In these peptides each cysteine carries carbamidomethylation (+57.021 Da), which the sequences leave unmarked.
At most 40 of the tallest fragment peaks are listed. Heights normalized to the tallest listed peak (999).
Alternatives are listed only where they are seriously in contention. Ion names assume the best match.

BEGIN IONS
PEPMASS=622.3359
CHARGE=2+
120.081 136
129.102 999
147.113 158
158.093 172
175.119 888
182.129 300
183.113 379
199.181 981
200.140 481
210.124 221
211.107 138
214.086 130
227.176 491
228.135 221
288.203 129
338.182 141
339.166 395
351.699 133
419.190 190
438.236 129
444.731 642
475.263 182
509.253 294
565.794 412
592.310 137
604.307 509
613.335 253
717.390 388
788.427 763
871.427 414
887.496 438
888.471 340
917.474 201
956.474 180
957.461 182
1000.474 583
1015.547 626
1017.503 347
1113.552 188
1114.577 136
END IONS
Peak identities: 175.119 y1 +R | 288.203 y2 +L | 351.699 y5++ +EER | 444.731 y7++ +GE | 1017.503 y8 +E | 509.253 y8++ | 565.794 y9++ +L | 227.176 b2 +LL | 956.474 b8 | 158.093 y1-NH3 | 871.427 y7-NH3 | 1000.474 y8-NH3 | 1113.552 y9-NH3 | 199.181 a2 | 613.335 precursor-H2O++
Best match: LLEGEEERLR
ID confidence: almost certain
Error: +0.3 ppm; Matched intensity: 44%; Source protein: Prelamin-A/C (LMNA, P02545); Position in protein: 379-388; Species: Homo sapiens

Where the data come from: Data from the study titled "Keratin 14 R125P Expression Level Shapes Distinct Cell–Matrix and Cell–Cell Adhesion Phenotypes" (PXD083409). Organism of origin: Homo sapiens. Sample details: material: integrin adhesion complexes from keratinocytes; time: 72 h culture; extract: DTBP-crosslinked integrin adhesion complex isolation, in-gel trypsin digestion. For digestion, trypsin was used. Instrument for these spectra: Q Exactive HF.